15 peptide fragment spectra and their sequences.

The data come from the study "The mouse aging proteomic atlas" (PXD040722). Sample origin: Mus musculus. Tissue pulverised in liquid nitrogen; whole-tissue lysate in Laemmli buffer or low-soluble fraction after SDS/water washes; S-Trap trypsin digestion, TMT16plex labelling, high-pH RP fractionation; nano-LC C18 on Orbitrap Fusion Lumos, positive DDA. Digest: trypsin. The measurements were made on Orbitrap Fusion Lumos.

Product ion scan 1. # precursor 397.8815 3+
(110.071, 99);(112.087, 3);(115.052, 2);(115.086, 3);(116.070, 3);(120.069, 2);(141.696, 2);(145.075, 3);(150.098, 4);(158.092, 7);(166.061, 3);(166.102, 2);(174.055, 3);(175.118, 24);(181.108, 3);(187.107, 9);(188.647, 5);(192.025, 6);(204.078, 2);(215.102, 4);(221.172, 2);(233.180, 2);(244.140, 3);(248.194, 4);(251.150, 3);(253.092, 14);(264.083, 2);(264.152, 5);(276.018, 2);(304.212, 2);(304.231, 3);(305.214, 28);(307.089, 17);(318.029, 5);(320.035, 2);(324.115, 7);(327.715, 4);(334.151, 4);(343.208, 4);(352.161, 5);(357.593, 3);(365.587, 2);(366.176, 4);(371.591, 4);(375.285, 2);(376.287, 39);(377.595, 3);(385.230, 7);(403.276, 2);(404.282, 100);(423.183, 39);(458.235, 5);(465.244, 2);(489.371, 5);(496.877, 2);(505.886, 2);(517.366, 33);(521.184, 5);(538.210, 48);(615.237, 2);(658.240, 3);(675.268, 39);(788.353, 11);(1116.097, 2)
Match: [+304.2071]-VIHDVC[+45.9877]R - 90%
Neutral mass: 1190.623 Da
Fragment annotation:
110.07: imm. H
112.09: imm. R-NH3
158.09: y1-NH3
175.12: y1
187.11: internal DV-CO
215.10: internal DV
251.15: internal IH
253.09: internal HD
305.21: cleaved tag
307.09: y2-NH3
324.12: y2
327.72: b3++
352.16: internal HDV
366.18: internal IHD
376.29: a1
385.23: b4++
404.28: b1
423.18: y3
465.24: internal IHDV
489.37: a2
517.37: b2
521.18: y4-NH3
538.21: y4
658.24: y5-NH3
675.27: y5
788.35: y6

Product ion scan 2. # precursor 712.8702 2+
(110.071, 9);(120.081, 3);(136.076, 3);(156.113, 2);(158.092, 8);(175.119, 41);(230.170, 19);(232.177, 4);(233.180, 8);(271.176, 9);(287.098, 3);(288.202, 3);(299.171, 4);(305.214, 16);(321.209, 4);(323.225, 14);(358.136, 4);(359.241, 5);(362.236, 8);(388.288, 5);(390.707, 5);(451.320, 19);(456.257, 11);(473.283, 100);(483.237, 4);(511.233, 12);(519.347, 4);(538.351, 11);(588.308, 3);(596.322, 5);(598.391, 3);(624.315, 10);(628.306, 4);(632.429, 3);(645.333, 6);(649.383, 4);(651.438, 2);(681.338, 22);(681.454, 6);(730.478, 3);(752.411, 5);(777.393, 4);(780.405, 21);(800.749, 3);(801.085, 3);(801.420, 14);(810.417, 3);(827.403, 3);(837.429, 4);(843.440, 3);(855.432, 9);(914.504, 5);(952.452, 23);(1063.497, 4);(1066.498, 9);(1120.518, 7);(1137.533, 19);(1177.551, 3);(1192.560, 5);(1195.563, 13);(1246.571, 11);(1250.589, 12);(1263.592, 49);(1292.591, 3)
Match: [+304.2071]-GC[+45.9877]LGVGDNALR - 90%
Neutral mass: 1423.726 Da
Fragment annotation:
158.09: y1-NH3
175.12: y1
271.18: y2-NH3
287.10: internal GDN
288.20: y2
299.17: internal NAL
305.21: cleaved tag
358.14: internal GDNA
359.24: y3
362.24: b1
456.26: y4-NH3
473.28: y4
483.24: a2
511.23: b2
588.31: y5
596.32: a3
624.32: b3
628.31: y6-NH3
645.33: y6
681.34: b4
752.41: a5
780.41: b5
801.42: y8
837.43: b6
914.50: y9
952.45: b7
1063.50: y10
1066.50: b8
1137.53: b9

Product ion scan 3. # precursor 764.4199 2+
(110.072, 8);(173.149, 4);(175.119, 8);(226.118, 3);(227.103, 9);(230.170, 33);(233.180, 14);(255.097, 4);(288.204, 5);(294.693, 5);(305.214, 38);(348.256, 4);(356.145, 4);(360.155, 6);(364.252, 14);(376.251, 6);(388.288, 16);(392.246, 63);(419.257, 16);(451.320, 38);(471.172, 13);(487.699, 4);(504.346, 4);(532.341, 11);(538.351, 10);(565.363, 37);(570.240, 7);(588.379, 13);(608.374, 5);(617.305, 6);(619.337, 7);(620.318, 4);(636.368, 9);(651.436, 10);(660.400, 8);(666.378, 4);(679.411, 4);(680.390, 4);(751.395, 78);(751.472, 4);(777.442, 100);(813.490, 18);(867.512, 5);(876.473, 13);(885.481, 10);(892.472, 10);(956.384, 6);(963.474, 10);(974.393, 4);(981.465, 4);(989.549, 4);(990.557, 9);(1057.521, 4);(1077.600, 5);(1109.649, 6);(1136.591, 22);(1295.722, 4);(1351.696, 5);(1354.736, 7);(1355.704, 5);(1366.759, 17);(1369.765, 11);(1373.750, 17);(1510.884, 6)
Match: [TMTpro]-SPFDPDNK[TMTpro] - 99%
Modifications: a TMTpro tag on the N-terminus and a TMTpro tag on K8
Intensity explained: 52%
Backbone bonds with an ion: 6 of 7
Neutral mass: 1526.825 Da
Fragment annotation:
305.21: cleaved tag
360.16: internal PFD
364.25: a1
392.25: b1
451.32: y1
565.36: y2
608.37: a3
636.37: b3
680.39: y3
751.40: b4
777.44: y4
892.47: y5
963.47: b6
1136.59: y7

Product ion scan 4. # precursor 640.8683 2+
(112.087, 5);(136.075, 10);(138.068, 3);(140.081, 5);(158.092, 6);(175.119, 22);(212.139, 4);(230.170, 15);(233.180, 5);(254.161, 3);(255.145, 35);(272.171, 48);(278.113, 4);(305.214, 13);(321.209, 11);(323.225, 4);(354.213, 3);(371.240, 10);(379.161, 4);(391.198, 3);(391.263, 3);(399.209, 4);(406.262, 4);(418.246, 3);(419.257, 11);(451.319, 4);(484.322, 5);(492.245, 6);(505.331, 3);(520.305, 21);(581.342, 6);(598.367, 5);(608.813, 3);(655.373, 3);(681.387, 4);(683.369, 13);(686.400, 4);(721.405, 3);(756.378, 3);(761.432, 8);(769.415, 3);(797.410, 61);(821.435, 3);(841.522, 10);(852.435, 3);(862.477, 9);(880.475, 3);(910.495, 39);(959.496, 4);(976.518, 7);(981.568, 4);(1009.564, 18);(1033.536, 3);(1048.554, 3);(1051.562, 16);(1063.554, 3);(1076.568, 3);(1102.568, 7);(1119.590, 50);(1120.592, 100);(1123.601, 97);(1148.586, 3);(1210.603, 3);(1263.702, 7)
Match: [TMTpro]-NTYNLVPR - 99%
Modifications: a TMTpro tag on the N-terminus
Intensity explained: 48%
Backbone bonds with an ion: 7 of 7
Neutral mass: 1279.722 Da
Fragment annotation:
112.09: imm. R-NH3
136.08: imm. Y
158.09: y1-NH3
175.12: y1
254.16: y2-H2O
255.15: y2-NH3
272.17: y2
278.11: internal YN
305.21: cleaved tag
354.21: y3-NH3
371.24: y3
379.16: internal TYN
391.20: internal YNL
391.26: a1
419.26: b1
484.32: y4
492.25: internal TYNL
520.31: b2
581.34: y5-NH3
598.37: y5
655.37: a3
683.37: b3
761.43: y6
769.42: a4
797.41: b4
862.48: y7
910.50: b5
981.57: a6
1009.56: b6

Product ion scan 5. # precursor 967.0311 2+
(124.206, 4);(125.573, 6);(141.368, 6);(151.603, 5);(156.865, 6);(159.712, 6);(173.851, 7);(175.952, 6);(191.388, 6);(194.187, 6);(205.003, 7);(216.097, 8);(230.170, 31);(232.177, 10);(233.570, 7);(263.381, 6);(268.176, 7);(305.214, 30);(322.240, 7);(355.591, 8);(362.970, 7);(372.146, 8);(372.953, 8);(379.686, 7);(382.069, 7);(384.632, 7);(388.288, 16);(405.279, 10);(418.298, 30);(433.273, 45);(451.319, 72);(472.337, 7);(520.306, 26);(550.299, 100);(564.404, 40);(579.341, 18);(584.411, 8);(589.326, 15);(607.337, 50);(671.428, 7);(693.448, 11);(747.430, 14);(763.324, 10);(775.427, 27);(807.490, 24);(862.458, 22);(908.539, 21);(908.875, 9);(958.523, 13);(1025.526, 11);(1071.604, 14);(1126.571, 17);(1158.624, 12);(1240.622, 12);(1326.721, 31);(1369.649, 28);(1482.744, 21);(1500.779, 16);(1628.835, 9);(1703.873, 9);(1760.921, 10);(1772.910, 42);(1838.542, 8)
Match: [TMTpro]-QSSPASYTNELK[TMTpro] - 99%
Modifications: a TMTpro tag on the N-terminus and a TMTpro tag on K12
Intensity explained: 57%
Backbone bonds with an ion: 10 of 11
Neutral mass: 1932.048 Da
Fragment annotation:
216.10: internal TN
305.21: cleaved tag
405.28: a1
433.27: b1
451.32: y1
520.31: b2
564.40: y2
579.34: a3
589.33: b3-H2O
607.34: b3
693.45: y3
747.43: a5
775.43: b5
807.49: y4
862.46: b6
908.54: y5
958.52: parent-NH3++
1025.53: b7
1071.60: y6
1126.57: b8
1158.62: y7
1240.62: b9
1326.72: y9
1369.65: b10
1482.74: b11
1500.78: y11

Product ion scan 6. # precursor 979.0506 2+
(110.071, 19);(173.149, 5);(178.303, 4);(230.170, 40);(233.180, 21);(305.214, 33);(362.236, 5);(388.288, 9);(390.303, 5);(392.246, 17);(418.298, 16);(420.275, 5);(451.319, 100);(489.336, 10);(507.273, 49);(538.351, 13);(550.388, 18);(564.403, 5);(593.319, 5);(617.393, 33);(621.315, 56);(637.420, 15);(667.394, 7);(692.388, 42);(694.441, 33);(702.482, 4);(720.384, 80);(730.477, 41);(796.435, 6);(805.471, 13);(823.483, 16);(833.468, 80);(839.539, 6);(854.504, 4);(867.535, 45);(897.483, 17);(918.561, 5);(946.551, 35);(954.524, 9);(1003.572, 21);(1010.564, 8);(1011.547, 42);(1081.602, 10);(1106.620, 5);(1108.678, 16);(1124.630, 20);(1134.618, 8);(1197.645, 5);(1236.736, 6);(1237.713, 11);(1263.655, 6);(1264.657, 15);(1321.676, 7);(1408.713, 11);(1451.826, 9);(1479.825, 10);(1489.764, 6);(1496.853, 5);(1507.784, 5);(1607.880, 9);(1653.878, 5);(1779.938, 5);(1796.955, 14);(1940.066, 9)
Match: [TMTpro]-SDNVLLGMEGSVK[TMTpro] - 99%
Modifications: a TMTpro tag on the N-terminus and a TMTpro tag on K13
Intensity explained: 61%
Backbone bonds with an ion: 12 of 12
Neutral mass: 1956.087 Da
Fragment annotation:
305.21: cleaved tag
392.25: b1
451.32: y1
507.27: b2
550.39: y2
593.32: a3
621.32: b3
637.42: y3
692.39: a4
694.44: y4
720.38: b4
805.47: y5-H2O
823.48: y5
833.47: b5
918.56: a6
946.55: b6
954.52: y6
1003.57: b7
1011.55: y7
1106.62: y8-H2O
1124.63: y8
1134.62: b8
1237.71: y9
1263.66: b9
1489.76: b12-NH3

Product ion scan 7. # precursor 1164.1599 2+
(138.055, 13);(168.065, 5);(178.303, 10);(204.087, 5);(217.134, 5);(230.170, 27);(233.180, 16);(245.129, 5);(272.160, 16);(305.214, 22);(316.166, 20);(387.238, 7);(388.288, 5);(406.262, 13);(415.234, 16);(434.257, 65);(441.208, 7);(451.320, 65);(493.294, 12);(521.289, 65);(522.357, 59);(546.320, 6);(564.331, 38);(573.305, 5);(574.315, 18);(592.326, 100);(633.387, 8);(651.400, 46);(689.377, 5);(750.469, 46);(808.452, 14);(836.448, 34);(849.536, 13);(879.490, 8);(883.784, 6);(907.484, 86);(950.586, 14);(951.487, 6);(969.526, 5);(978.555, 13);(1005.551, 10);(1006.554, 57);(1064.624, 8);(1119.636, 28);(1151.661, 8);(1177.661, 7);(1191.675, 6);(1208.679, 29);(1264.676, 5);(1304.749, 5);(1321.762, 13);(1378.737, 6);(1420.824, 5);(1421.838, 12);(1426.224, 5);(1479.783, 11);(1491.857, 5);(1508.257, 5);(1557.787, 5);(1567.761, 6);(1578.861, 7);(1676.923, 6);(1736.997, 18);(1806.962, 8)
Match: [TMTpro]-ESAPFAVIGSNTVVEAK[TMTpro] - 99%
Modifications: a TMTpro tag on the N-terminus and a TMTpro tag on K17
Intensity explained: 79%
Backbone bonds with an ion: 16 of 16
Neutral mass: 2326.305 Da
Fragment annotation:
217.13: internal PF-CO
245.13: internal PF
305.21: cleaved tag
316.17: internal APF
406.26: a1
415.23: internal PFAV
434.26: b1
451.32: y1
493.29: a2
521.29: b2
522.36: y2
564.33: a3
574.32: b3-H2O
592.33: b3
633.39: y3-H2O
651.40: y3
689.38: b4
750.47: y4
808.45: a5
836.45: b5
849.54: y5
879.49: a6
907.48: b6
950.59: y6
978.56: a7
1006.55: b7
1064.62: y7
1119.64: b8
1151.66: y8
1208.68: y9
1304.75: y10-NH3
1321.76: y10
1420.82: y11
1491.86: y12
1676.92: b14

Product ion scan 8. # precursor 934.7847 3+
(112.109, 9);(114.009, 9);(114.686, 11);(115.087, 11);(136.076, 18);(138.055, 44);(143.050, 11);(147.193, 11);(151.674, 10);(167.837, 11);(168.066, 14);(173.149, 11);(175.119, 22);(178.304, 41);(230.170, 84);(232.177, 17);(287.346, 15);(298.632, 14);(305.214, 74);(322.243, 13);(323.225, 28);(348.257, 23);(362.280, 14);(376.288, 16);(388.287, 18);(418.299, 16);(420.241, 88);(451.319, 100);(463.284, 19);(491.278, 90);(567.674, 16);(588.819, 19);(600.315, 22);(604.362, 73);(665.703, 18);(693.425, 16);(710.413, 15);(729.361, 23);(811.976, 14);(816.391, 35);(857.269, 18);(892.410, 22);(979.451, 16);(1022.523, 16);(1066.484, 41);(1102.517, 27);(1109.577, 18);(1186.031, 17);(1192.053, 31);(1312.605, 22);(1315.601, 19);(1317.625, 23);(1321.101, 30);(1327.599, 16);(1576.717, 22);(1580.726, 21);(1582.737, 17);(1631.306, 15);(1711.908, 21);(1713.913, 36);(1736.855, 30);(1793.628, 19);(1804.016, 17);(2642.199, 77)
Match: [+304.2071]-DAIWTERPFNSDSYSEC[+45.9877]K[+304.2071] - 90%
Neutral mass: 2801.332 Da
Fragment annotation:
136.08: imm. Y
305.21: cleaved tag
420.24: b1
451.32: y1
463.28: a2
491.28: b2
588.82: b7++
600.32: y2
604.36: b3
729.36: y3
816.39: y4
979.45: y5
1066.48: y6
1192.05: y17++
1736.86: b12

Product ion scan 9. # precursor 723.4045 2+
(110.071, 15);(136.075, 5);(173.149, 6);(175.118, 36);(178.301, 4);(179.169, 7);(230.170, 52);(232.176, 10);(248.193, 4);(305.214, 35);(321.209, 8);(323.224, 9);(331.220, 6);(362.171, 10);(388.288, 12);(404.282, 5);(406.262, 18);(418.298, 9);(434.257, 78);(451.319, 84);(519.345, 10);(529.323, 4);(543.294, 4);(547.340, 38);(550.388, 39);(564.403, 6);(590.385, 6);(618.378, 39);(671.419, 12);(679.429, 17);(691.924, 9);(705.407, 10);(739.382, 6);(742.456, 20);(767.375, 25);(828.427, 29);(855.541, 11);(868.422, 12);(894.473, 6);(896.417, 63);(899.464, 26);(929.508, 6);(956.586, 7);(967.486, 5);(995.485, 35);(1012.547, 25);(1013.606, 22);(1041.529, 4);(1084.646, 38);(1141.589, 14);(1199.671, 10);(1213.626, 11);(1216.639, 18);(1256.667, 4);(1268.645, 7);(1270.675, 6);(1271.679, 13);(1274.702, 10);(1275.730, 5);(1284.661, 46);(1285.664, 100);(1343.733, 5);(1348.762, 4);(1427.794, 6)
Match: [+304.2071]-ELAC[+45.9877]EVK[+304.2071] - 90%
Neutral mass: 1444.794 Da
Fragment annotation:
305.21: cleaved tag
406.26: a1
434.26: b1
451.32: y1
519.35: a2
547.34: b2
550.39: y2
590.39: a3
618.38: b3
679.43: y3
739.38: a4
767.38: b4
828.43: y4
868.42: a5
896.42: b5
899.46: y5
967.49: a6
995.49: b6
1012.55: y6

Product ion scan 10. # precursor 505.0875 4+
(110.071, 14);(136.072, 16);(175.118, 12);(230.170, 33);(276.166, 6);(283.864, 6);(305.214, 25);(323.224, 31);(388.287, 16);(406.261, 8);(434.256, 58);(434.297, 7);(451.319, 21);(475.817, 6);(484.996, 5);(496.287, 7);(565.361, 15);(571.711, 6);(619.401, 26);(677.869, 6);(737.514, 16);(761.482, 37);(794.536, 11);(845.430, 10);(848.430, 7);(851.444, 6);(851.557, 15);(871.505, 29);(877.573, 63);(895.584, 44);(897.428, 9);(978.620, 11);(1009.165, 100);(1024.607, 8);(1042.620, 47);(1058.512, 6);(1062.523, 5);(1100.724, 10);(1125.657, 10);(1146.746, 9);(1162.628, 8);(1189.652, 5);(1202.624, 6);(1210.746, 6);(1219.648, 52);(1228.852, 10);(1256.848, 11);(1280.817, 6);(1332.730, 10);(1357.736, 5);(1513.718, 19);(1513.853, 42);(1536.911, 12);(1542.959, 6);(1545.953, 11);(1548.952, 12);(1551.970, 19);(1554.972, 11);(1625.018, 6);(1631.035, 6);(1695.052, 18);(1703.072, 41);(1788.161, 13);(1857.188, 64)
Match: [TMTpro]-K[TMTpro]SK[TMTpro]PVNK[TMTpro] - 90%
Modifications: a TMTpro tag on the N-terminus, a TMTpro tag on K1, a TMTpro tag on K3 and a TMTpro tag on K7
Intensity explained: 22%
Backbone bonds with an ion: 4 of 6
Neutral mass: 2016.321 Da
Fragment annotation:
305.21: cleaved tag
434.30: y1-NH3
451.32: y1
485.00: b5+++
565.36: y2
737.51: b1
761.48: y4
1009.17: parent++
1228.85: a3
1256.85: b3
1280.82: y6

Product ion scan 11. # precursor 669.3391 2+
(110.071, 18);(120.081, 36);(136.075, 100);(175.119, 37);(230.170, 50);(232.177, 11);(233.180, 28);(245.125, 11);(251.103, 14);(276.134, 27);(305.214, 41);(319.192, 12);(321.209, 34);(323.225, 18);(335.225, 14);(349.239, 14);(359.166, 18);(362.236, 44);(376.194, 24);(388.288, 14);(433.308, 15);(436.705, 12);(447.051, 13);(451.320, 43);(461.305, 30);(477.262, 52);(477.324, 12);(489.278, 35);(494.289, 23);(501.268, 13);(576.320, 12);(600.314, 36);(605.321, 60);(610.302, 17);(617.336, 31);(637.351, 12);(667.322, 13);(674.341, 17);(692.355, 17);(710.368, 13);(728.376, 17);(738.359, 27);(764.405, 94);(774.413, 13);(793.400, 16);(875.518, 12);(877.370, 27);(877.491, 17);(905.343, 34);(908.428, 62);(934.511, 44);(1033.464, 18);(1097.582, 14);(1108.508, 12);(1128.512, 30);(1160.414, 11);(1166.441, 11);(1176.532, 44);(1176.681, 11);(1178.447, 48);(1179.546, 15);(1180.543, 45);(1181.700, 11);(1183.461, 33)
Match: [+304.2071]-GVC[+45.9877]GAC[+45.9877]K[+304.2071] - 90%
Neutral mass: 1336.664 Da
Fragment annotation:
305.21: cleaved tag
362.24: b1
433.31: a2
451.32: y1
461.31: b2
600.31: y2
610.30: b3
667.32: b4
710.37: y4-H2O
728.38: y4
738.36: b5
877.37: y5

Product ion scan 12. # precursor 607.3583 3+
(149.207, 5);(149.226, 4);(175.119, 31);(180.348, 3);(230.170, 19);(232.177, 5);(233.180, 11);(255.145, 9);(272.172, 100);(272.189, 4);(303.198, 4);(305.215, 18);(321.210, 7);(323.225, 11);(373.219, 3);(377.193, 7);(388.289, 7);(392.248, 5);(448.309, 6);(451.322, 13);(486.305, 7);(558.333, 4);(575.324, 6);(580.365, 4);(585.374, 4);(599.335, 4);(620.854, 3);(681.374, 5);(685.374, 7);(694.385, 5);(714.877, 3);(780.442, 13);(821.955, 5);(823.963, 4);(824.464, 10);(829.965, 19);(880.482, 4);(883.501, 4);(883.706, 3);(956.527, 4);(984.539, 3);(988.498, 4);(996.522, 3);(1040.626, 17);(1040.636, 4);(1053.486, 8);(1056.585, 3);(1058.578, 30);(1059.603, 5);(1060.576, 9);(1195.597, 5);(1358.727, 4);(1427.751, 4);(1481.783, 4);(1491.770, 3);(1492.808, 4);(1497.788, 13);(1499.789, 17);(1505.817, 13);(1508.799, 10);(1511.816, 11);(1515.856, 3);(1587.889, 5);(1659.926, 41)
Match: [TMTpro]-SK[TMTpro]TDAEEK[TMTpro] - 90%
Modifications: a TMTpro tag on the N-terminus, a TMTpro tag on K2 and a TMTpro tag on K8
Intensity explained: 13%
Backbone bonds with an ion: 5 of 7
Neutral mass: 1819.053 Da
Fragment annotation:
305.22: cleaved tag
392.25: b1
451.32: y1
580.37: y2
620.85: b6++
685.37: b7++
780.44: y4
996.52: y6
1040.63: b4

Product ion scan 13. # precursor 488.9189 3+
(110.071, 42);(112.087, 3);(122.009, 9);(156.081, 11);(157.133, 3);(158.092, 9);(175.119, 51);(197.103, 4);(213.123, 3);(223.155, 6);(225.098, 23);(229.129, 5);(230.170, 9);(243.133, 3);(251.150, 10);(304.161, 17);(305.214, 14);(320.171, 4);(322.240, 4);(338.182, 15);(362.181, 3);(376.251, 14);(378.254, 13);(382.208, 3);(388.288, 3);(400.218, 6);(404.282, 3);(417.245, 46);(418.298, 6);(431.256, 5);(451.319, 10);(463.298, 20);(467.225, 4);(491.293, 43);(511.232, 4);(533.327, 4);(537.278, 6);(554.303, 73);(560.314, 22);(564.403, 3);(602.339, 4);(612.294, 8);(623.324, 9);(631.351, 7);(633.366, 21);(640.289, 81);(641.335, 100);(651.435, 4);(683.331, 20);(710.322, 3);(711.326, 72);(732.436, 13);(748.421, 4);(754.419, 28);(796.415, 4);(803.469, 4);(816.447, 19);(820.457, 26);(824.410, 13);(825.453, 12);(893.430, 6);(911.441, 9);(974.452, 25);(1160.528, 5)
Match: [+304.2071]-WC[+45.9877]ALSHLER - 90%
Neutral mass: 1463.735 Da
Fragment annotation:
110.07: imm. H
112.09: imm. R-NH3
158.09: y1-NH3
175.12: y1
197.10: internal SH-CO
223.16: internal HL-CO
225.10: internal SH
243.13: internal LE
251.15: internal HL
304.16: y2
305.21: cleaved tag
320.17: internal LSH-H2O
338.18: internal LSH
400.22: y3-NH3
417.25: y3
463.30: a1
467.23: internal SHLE
491.29: b1
537.28: y4-NH3
554.30: y4
612.29: a2
623.32: y5-H2O
640.29: b2
641.34: y5
683.33: a3
711.33: b3
754.42: y6
796.42: a4
824.41: b4
825.45: y7
893.43: b5-H2O
911.44: b5
974.45: y8

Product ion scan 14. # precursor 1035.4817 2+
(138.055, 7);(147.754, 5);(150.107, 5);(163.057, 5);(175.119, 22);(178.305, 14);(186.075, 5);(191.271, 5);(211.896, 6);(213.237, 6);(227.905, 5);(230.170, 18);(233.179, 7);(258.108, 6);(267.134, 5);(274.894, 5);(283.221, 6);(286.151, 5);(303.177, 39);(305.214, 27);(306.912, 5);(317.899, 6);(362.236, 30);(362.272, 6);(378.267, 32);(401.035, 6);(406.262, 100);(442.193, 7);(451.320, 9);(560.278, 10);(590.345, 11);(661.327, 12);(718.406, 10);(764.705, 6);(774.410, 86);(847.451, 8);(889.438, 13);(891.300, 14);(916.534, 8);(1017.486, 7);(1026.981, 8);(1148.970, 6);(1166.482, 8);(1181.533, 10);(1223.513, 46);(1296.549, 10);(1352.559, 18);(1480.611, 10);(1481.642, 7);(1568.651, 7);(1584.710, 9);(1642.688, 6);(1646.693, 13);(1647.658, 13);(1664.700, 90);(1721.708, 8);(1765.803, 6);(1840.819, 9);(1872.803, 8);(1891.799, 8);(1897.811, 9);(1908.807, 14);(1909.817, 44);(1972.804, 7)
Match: [+304.2071]-TPSQEGC[+45.9877]QDLTQEQR - 90%
Neutral mass: 2068.949 Da
Fragment annotation:
175.12: y1
258.11: internal QE
286.15: y2-NH3
303.18: y2
305.21: cleaved tag
378.27: a1
406.26: b1
442.19: internal PSQE
560.28: y4
590.35: b3
661.33: y5
718.41: b4
774.41: y6
847.45: b5
889.44: y7
1166.48: y9
1181.53: b8
1223.51: y10
1296.55: b9
1352.56: y11
1480.61: y12
1646.69: y14-H2O
1664.70: y14

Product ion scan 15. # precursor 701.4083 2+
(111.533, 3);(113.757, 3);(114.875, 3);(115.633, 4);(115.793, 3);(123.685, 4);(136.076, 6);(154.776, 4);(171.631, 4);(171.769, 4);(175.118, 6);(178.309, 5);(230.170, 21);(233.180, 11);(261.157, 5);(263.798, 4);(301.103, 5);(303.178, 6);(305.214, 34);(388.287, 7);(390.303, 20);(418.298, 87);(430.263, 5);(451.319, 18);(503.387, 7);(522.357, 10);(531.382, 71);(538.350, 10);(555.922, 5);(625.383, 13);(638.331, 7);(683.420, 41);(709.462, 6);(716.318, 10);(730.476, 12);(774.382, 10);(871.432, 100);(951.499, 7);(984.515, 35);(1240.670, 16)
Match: [+304.2071]-LLPC[+45.9877]SSK[+304.2071] - 90%
Neutral mass: 1400.802 Da
Fragment annotation:
305.21: cleaved tag
390.30: a1
418.30: b1
451.32: y1
503.39: a2
531.38: b2
538.35: y2
625.38: y3
774.38: y4
871.43: y5
951.50: b6
984.52: y6